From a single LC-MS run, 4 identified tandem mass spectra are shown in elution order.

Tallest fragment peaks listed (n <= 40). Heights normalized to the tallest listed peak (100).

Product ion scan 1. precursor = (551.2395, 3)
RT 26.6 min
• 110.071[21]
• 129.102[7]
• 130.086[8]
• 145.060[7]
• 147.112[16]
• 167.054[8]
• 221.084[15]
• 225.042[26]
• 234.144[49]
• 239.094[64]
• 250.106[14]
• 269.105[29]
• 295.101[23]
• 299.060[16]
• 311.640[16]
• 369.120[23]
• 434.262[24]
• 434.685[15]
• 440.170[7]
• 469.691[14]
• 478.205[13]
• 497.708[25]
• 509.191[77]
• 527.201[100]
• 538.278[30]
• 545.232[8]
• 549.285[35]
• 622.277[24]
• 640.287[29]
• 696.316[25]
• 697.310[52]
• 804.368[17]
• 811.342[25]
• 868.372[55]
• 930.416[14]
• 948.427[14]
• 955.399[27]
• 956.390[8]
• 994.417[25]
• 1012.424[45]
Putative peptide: HMNGSLGSGDM(+15.99)DSISK (99%)
Monoisotopic mass: 1650.6978 Da
Peak annotations:
  147.112 y_1
  234.144 y_2
  434.262 y_4
  549.285 y_5
  696.316 y_6
  811.342 y_7
  868.372 y_8
  434.685 y_8^2
  955.399 y_9
  478.205 y_9^2
  1012.424 y_10
  269.105 b_2
  440.170 b_4
  527.201 b_5
  640.287 b_6
  697.310 b_7
  956.390 b_10
  129.102 y_1-H2O
  130.086 y_1-NH3
  804.368 y_8-CH4SO
  948.427 y_10-CH4SO
  994.417 y_10-H2O
  497.708 y_10-H2O^2
  509.191 b_5-H2O
  622.277 b_6-H2O
  311.640 b_6-H2O^2
  469.691 b_10-H2O^2
  545.232 precursor-H2O^3
  145.060 internal-GS
  110.071 imm. H

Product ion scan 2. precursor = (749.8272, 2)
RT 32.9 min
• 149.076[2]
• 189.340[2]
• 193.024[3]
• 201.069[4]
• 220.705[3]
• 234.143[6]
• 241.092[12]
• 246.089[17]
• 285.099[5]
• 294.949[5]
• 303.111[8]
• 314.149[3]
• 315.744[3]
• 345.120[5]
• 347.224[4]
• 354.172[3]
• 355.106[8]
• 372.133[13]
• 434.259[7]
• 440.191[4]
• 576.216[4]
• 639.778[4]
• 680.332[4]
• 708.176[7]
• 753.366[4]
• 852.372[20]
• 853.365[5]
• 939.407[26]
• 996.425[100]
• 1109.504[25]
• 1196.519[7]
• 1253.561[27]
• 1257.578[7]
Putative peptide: MNGSLGSGDMDSISK (99%)
Monoisotopic mass: 1497.6439 Da
Peak annotations:
  234.143 y_2
  347.224 y_3
  434.259 y_4
  680.332 y_6
  852.372 y_8
  939.407 y_9
  996.425 y_10
  1109.504 y_11
  1253.561 y_13
  246.089 b_2
  303.111 b_3
  285.099 b_3-H2O
  372.133 b_4-H2O

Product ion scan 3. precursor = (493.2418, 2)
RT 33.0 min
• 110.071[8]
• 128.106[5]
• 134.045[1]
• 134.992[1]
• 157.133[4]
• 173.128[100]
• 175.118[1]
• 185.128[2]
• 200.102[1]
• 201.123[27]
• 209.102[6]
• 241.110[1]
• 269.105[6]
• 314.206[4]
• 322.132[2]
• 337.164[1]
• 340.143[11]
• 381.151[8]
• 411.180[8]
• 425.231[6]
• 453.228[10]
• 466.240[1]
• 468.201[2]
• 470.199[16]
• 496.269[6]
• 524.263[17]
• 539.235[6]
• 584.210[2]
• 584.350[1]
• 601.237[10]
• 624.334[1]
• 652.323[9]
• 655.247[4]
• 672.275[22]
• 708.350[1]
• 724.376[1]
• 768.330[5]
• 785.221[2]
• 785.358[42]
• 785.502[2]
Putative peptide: SILAMHAQD (99%)
Monoisotopic mass: 984.4699 Da
Peak annotations:
  134.045 y_1
  470.199 y_4
  601.237 y_5
  672.275 y_6
  785.358 y_7
  201.123 b_2
  314.206 b_3
  724.376 b_7
  584.210 y_5-NH3
  655.247 y_6-NH3
  768.330 y_7-NH3
  173.128 a_2
  157.133 internal-LA-CO
  185.128 internal-LA
  200.102 internal-AQ
  209.102 internal-HA
  241.110 internal-MH-CO
  269.105 internal-MH
  340.143 internal-AMH
  411.180 internal-AMHA
  453.228 internal-LAMH
  468.201 internal-MHAQ
  110.071 imm. H

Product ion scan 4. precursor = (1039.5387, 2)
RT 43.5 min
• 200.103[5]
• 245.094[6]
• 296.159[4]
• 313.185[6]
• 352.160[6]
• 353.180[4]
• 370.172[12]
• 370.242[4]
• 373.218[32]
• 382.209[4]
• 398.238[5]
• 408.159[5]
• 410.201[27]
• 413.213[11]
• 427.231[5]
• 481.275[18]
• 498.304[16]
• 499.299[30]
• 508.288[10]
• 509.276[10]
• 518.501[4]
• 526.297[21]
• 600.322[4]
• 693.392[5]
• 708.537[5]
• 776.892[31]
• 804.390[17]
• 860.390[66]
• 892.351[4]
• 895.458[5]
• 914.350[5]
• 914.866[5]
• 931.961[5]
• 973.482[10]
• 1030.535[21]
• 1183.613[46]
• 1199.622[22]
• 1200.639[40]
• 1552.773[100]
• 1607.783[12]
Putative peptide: QALGGVPGSQPLLPSGMDPTR (90%)
Monoisotopic mass: 2077.0626 Da
Peak annotations:
  373.218 y_3
  860.390 y_8
  973.482 y_9
  1183.613 y_11
  1552.773 y_15
  776.892 y_15^2
  200.103 b_2
  313.185 b_3
  427.231 b_5
  526.297 b_6
  895.458 b_10
  296.159 b_3-NH3
  353.180 b_4-NH3
  410.201 b_5-NH3
  508.288 b_6-H2O
  509.276 b_6-NH3
  498.304 a_6
  1030.535 precursor-H2O^2
  370.172 internal-PGSQ

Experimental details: Sample: Homo sapiens. Fragmentation used: HCD.